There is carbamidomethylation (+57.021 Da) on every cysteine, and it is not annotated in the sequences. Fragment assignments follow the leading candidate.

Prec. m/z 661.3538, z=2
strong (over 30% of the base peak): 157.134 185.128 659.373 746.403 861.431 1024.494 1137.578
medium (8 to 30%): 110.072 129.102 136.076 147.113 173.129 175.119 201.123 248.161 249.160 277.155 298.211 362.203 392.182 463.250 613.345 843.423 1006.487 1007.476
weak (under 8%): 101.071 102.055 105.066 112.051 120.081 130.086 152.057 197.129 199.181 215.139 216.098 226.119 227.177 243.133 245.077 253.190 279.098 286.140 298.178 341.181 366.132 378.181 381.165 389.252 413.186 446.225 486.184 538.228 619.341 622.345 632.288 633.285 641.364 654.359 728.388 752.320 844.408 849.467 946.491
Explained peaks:
129.10  y_1-H2O
130.09  y_1-NH3
136.08  imm(Y)
147.11  y_1
157.13  a_2
173.13  int(VT-CO)
185.13  b_2
197.13  int(PV)
199.18  int(II-CO)
201.12  int(VT)
216.10  int(TN)
227.18  int(II)
248.16  y_2
249.16  int(IY-CO)
277.16  int(IY)
279.10  int(YD)
298.18  int(PVT)
298.21  b_3
362.20  y_3
366.13  int(YDS)
392.18  int(IYD)
446.23  y_4-NH3
463.25  y_4
641.36  y_6-H2O
659.37  y_6
728.39  y_7-H2O
746.40  y_7
843.42  y_8-H2O
844.41  y_8-NH3
861.43  y_8
1006.49  y_9-H2O
1007.48  y_9-NH3
1024.49  y_9
1137.58  y_10
Top candidate: AIIYDSPVTNTK
Certainty: 0.99
Modified residues: none; Calculated monoisotopic mass: 1320.6925 Da; Mass error: +0.4 ppm; Explained intensity: 81%; Measured neutral mass: 1320.693 Da

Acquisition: The sample was taken from Homo sapiens. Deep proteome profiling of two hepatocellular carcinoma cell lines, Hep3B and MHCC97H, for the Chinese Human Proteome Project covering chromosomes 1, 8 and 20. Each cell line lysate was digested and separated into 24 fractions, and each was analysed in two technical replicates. Sample details: run type: fraction series; strain: Hep3B; material: cells; health: hepatocellular carcinoma; method: Q Exactive, data-dependent LC-MS/MS; fraction: fraction 2. The fragments were produced by HCD.